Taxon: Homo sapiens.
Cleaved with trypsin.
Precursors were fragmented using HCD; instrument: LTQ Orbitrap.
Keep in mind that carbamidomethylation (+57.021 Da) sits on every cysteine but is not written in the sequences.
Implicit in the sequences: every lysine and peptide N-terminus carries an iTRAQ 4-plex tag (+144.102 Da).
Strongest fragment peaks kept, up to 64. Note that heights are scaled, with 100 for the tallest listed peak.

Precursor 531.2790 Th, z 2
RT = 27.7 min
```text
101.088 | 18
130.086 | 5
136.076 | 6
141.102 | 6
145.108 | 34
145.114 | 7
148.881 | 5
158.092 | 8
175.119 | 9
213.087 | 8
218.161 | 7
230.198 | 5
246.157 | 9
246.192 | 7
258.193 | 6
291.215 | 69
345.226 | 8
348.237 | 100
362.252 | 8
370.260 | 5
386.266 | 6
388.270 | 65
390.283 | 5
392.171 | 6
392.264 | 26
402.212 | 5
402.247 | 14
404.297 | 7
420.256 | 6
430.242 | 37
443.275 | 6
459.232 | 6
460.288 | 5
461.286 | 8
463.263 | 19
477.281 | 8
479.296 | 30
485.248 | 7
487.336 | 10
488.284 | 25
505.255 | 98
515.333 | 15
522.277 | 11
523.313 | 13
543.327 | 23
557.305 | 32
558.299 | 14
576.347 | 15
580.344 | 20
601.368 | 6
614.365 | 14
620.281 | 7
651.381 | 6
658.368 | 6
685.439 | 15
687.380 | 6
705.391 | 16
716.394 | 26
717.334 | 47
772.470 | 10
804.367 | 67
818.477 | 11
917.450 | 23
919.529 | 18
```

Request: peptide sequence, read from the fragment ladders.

The precursor m/z of 531.2790 at charge 2+ translates to a neutral mass of 1060.543 Da.

The y ions, taken from the C-terminus, build up from water plus a proton (19.018):
y1 175.119: +156.101 = R
y3 392.171: +217.052 = a gap consistent with C(+57.02) + G
y4 505.255: +113.084 = L/I
y5 620.281: +115.026 = D
y6 717.334: +97.053 = P
y7 804.367: +87.033 = S
Gap between the last y ion and the whole peptide (MH+): 257.18 = L/I with the terminal +144.10

b ladder, read from the N-terminal end, beginning with a proton (1.007):
b1 258.193: +257.186 = L/I with the terminal +144.10
b2 345.226: +87.033 = S
b4 557.305: +212.079 = a gap consistent with D + P

These singly charged ions give only part of the sequence: LSPDL<gap 217.052>R. L stands for leucine or isoleucine, which have the same mass.

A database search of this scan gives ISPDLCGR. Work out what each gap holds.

C[+57.0215]G accounts for the 217.052 gap (calc. 217.052).
Whole peptide: calculated 1060.546 Da, measured 1060.543.

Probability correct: 0.99
Ions assigned: 145.108 intact tag, 158.092 y1-17, 175.119 y1, 230.198 a1, 258.193 b1, 345.226 b2, 392.171 y3, 505.255 y4, 522.277 p-18^2+, 557.305 b4, 620.281 y5, 717.334 y6, 804.367 y7